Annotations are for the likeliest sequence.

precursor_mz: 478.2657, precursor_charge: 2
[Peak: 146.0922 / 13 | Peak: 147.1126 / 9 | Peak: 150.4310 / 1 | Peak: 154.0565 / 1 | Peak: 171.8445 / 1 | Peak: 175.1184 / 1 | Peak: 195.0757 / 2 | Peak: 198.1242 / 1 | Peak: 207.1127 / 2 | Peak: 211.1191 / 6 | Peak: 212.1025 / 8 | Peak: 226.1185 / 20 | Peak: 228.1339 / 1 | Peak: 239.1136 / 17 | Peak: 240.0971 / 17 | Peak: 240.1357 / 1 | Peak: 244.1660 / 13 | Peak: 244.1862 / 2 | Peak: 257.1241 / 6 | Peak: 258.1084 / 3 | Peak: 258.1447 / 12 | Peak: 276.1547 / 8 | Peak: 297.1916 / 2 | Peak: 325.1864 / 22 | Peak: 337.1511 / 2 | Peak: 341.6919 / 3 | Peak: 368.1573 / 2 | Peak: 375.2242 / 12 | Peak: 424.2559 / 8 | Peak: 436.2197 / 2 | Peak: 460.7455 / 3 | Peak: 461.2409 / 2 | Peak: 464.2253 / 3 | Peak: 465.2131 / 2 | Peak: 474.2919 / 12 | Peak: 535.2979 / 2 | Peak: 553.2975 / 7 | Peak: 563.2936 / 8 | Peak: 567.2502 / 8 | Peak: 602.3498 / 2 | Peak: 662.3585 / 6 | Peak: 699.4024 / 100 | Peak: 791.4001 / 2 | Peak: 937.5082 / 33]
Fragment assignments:
| m/z | ion |
|---|---|
| 147.11 | y1 |
| 276.15 | y2 |
| 375.22 | y3 |
| 474.29 | y4 |
| 602.35 | y5 |
| 699.40 | y6 |
| 257.12 | b2 |
| 258.14 | y2-18 |
| 341.69 | y6-17(2+) |
| 239.11 | b2-18 |
| 240.10 | b2-17 |
| 337.15 | b3-17 |
| 464.23 | b4-18 |
| 465.21 | b4-17 |
| 563.29 | b5-18 |
| 662.36 | b6-18 |
| 791.40 | b7-18 |
| 198.12 | int QP-28 |
| 226.12 | int QP |
| 228.13 | int QV |
| 325.19 | int PQV |
| 424.26 | int PQVV |
| 553.30 | int PQVVE |
Rank 1: QQPQVVEK
Match confidence: almost certain, 99%
Molecular formula: C41H70N12O14
Calculated monoisotopic mass: 954.5134 Da
Explained intensity: 72%
Cleavages seen: 6 of 7
From protein: Serine/threonine-protein kinase/endoribonuclease IRE2 (ERN2, Q76MJ5)
Residues: 454-461
Species: Homo sapiens
Neutral mass: 954.517 Da
Termini: one end was not made by the enzyme
Residues whose order the peaks leave open: none

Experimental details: The biological material was derived from Homo sapiens. Recorded for this sample: strain: LS174T; material: colon epithelial cell line. Digestion enzyme: trypsin. The measurements were made on Q Exactive. Fragments with a clear isotope pattern were recalculated as singly charged ions.